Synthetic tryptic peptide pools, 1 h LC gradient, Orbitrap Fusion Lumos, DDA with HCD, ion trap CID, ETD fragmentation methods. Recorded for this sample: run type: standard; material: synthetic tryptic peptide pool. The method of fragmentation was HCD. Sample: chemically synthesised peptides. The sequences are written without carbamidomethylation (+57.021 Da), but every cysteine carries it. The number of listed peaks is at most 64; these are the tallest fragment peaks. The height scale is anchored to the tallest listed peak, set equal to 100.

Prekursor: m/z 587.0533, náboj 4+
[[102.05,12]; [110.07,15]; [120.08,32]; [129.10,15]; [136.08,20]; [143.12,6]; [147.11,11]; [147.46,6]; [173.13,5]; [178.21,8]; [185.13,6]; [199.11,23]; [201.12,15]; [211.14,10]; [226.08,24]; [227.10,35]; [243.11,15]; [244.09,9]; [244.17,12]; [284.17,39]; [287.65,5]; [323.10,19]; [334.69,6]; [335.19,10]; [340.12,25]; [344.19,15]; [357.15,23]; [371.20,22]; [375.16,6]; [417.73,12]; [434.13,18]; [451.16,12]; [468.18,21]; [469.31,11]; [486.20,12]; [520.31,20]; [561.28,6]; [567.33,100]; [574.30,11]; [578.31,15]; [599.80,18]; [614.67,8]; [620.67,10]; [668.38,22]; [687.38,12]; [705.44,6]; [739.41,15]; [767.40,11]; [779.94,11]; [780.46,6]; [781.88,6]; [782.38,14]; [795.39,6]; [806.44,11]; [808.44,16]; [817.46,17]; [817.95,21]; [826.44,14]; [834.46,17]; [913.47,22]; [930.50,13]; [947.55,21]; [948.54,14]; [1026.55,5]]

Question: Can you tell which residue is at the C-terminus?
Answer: Lysine, K.

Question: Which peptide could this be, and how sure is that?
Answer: ENNQPEPLHLFLSSATPVHSK
Match confidence: firm
Not ruled out: none found

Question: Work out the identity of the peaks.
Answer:
| m/z | ion |
|---|---|
| 102.05 | a1 |
| 110.07 | imm. H |
| 120.08 | imm. F |
| 129.10 | y1-H2O |
| 147.11 | y1 |
| 173.13 | int. LS-CO |
| 199.11 | int. TP |
| 201.12 | int. LS |
| 211.14 | int. PL |
| 226.08 | b2-H2O |
| 227.10 | int. PE |
| 243.11 | int. NQ |
| 244.09 | b2 |
| 284.17 | y5++ |
| 334.69 | y6++ |
| 340.12 | b3-H2O |
| 357.15 | int. NNQ |
| 371.20 | y3 |
| 468.18 | b4-H2O |
| 486.20 | b4 |
| 567.33 | y5 |
| 574.30 | int. PEPLH |
| 578.31 | y11-H2O++ |
| 620.67 | y17+++ |
| 668.38 | y6 |
| 687.38 | int. PEPLHL |
| 739.41 | y7 |
| 795.39 | b14-NH3++ |
| 808.44 | y8-H2O |
| 817.46 | y15++ |
| 817.95 | y15++ isotope |
| 826.44 | y8 |
| 913.47 | y9 |
| 930.50 | y17++ |
| 1026.55 | y10 |

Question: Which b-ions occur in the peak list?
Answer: b2 and b4.

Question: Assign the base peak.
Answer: Peak at m/z 567.33, assigned y5: the last 5 residues (PVHSK), charge 1+.